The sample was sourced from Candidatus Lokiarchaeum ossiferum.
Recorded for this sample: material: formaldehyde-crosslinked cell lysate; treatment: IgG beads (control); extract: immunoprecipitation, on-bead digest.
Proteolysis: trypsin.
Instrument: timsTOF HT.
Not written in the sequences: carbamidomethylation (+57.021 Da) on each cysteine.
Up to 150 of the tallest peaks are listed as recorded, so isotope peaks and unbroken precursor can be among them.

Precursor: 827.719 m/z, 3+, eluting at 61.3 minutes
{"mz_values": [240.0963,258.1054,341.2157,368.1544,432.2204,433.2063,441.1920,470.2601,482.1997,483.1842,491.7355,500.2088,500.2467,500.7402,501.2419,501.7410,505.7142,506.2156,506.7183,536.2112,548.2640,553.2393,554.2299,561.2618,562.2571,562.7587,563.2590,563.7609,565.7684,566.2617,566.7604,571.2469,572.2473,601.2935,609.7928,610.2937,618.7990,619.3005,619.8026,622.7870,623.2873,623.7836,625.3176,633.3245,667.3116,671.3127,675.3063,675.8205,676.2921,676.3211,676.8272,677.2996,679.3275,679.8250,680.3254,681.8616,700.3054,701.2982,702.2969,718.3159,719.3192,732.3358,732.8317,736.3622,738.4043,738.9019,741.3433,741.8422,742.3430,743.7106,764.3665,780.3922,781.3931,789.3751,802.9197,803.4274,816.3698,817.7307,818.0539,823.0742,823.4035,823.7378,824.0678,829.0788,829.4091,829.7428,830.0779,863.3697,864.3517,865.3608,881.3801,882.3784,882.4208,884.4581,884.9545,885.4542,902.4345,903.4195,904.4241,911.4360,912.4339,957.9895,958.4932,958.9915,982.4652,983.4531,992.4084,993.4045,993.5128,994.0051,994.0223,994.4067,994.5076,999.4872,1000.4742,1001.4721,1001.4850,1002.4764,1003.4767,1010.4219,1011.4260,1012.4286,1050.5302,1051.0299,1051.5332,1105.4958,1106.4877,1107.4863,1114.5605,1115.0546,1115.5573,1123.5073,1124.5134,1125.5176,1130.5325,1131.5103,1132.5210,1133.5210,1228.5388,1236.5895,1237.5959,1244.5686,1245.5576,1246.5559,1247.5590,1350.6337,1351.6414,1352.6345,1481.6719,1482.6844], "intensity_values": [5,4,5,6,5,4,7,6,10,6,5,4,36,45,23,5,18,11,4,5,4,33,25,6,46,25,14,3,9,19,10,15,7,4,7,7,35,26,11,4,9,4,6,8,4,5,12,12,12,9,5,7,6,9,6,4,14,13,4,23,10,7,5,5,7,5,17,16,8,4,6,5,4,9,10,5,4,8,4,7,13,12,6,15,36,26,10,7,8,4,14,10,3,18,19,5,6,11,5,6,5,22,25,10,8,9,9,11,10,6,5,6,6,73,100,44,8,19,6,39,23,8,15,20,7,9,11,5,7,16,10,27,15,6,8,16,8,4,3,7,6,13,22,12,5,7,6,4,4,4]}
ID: EQQNAFYEILNMPNLN(deam)EEQR
Estimated probability: 80%
Other possibilities: EQQNAFYEILNMPN(deam)LNEEQR (confidence 10%)
The site of the modification is ambiguous.
Peak annotations (best match): 432.2204 y3, 561.2618 y4, 676.2921 y5, 789.3751 y6, 903.4195 y7, 1000.4742 y8, 500.7402 y8^2, 1131.5103 y9, 566.2617 y9^2, 1245.5576 y10, 623.2873 y10^2, 679.8250 y11^2, 736.3622 y12^2, 882.4208 y14^2, 258.1054 b2, 500.2088 b4, 571.2469 b5, 718.3159 b6, 881.3801 b7, 1010.4219 b8, 1123.5073 b9, 1236.5895 b10, 1350.6337 b11, 1481.6719 b12, 982.4652 y8-H2O, 983.4531 y8-NH3, 491.7355 y8-H2O^2, 1228.5388 y10-NH3, 671.3127 y11-NH3^2, 240.0963 b2-H2O, 368.1544 b3-H2O, 482.1997 b4-H2O, 483.1842 b4-NH3, 553.2393 b5-H2O, 700.3054 b6-H2O, 701.2982 b6-NH3, 863.3697 b7-H2O, 864.3517 b7-NH3, 992.4084 b8-H2O, 993.4045 b8-NH3, 1105.4958 b9-H2O, 1106.4877 b9-NH3, 341.2157 internal-ILN, 470.2601 internal-EILN, 501.2419 y8^2 isotope, 501.7410 y8^2 2nd isotope, 566.7604 y9^2 isotope, 572.2473 b5 isotope, 623.7836 y10^2 isotope, 677.2996 y5 isotope, 680.3254 y11^2 isotope, 702.2969 b6-NH3 isotope, 719.3192 b6 isotope, 865.3608 b7-NH3 isotope, 882.3784 b7 isotope, 904.4241 y7 isotope, 1001.4721 y8 isotope, 1001.4850 y8 isotope, 1002.4764 y8 2nd isotope, 1003.4767 y8 3rd isotope, 1011.4260 b8 isotope, 1012.4286 b8 2nd isotope, 1107.4863 b9-NH3 isotope, 1124.5134 b9 isotope, 1125.5176 b9 2nd isotope, 1132.5210 y9 isotope, 1133.5210 y9 2nd isotope, 1237.5959 b10 isotope, 1246.5559 y10 isotope, 1247.5590 y10 2nd isotope, 1351.6414 b11 isotope, 1352.6345 b11 2nd isotope, 1482.6844 b12 isotope